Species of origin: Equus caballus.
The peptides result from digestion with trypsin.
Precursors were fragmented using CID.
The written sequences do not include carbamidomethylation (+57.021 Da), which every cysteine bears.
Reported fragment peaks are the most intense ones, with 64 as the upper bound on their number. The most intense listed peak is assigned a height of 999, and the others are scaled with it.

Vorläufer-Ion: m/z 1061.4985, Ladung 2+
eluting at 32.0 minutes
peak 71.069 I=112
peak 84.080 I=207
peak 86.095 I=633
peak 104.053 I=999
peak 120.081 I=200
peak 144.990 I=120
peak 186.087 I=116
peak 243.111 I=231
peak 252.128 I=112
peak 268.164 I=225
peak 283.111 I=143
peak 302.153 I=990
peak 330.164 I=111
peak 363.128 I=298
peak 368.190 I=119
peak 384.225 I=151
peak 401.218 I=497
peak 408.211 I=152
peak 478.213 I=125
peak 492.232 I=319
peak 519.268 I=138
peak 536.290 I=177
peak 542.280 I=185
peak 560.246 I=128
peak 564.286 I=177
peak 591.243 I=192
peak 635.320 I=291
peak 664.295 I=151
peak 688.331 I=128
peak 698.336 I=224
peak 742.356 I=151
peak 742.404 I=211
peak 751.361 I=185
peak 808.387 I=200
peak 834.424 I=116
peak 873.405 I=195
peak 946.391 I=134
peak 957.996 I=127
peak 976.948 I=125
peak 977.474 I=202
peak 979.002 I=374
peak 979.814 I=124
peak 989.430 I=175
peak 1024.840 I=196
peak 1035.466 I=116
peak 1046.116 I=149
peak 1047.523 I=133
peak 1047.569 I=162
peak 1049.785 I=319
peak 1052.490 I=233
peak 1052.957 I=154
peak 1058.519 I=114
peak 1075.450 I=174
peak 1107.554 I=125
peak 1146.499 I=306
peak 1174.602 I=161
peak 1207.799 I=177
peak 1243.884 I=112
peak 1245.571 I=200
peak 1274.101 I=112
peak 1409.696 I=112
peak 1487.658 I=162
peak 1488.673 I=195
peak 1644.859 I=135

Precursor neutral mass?
Computed: 2120.982 Da. Method: (m/z − 1.00728) × 2.

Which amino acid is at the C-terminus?
K, that is, lysine.

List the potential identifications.
GLMVYANQVASDMMFSVMK (confident)

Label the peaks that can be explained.
y6: 742.356
y7: 873.405
y9: 1075.450
y10: 1146.499
y11: 1245.571
y13: 1487.658
b3: 302.153
b4: 401.218
b5: 564.286
b6: 635.320
b10: 1047.523
a5: 536.290
prec-18^2+: 1052.490
immonium K-17: 84.080
immonium L/I: 86.095
immonium M: 104.053
immonium F: 120.081
y13 M+1: 1488.673

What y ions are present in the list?
y6, y7, y9, y10, y11 and y13.

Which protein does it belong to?
A-kinase anchoring protein 4 (AKAP4, F6Y5Z4), residues 324 to 342.

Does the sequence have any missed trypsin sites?
The peptide contains none.